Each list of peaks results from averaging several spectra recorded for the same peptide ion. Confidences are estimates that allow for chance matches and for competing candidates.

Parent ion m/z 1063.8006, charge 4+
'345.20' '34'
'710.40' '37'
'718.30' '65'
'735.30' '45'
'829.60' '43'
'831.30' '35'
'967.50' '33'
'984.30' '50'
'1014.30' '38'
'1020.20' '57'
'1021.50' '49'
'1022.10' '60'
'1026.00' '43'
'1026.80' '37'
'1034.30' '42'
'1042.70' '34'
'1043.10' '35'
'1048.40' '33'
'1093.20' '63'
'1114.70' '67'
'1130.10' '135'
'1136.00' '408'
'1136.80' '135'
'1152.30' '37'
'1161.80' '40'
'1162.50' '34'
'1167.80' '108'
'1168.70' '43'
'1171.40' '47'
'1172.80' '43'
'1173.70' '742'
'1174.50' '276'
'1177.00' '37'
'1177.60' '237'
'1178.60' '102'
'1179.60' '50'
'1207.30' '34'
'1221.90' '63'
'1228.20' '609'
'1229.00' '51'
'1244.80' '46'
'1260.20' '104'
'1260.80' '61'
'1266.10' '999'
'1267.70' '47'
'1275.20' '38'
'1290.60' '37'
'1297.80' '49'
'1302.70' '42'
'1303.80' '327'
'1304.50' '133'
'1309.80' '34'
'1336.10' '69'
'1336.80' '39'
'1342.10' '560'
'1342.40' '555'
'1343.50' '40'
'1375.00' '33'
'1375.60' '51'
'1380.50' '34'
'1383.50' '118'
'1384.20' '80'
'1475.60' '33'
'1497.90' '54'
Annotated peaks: 710.40 (y6) | 967.50 (y9 +AAD) | 1177.60 (y11 +PI) | 1290.60 (y12 +L) | 829.60 (y15++ +EHT) | 1043.10 (y19++) | 1275.20 (y23++) | 1136.00 (y31+++) | 1173.70 (y32+++ +I) | 1342.10 (y36+++) | 345.20 (b3 +NDD) | 735.30 (b6 +LNY) | 1303.80 (b11) | 718.30 (b6-NH3) | 831.30 (b7-NH3) | 1130.10 (y31-NH3+++ or y31-H2O+++) | 1266.10 (y34+++ or y23-H2O++) | 1178.60 (y11 M+1)
Call: NDDLNYIQTLLTVSLTLHLLQADEHTLPIAADLM(ox)TSSR, probability 0.90
Modified residues: oxidation on M34 | Intensity explained: 51% | Cleavages seen: 12 of 37 | Organism: Gallus gallus | Residues the ladder does not order: N1-D2, L4-Y6, Q8-L11, T12-L15, T16-L19, L20-D23, E24-T26, P28-I29, A30-D32, L33-R38

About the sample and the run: Sampled organism(s): Gallus gallus. Peptide fragmentation: CID. MS2 resolution: low (0.5 m/z tolerance).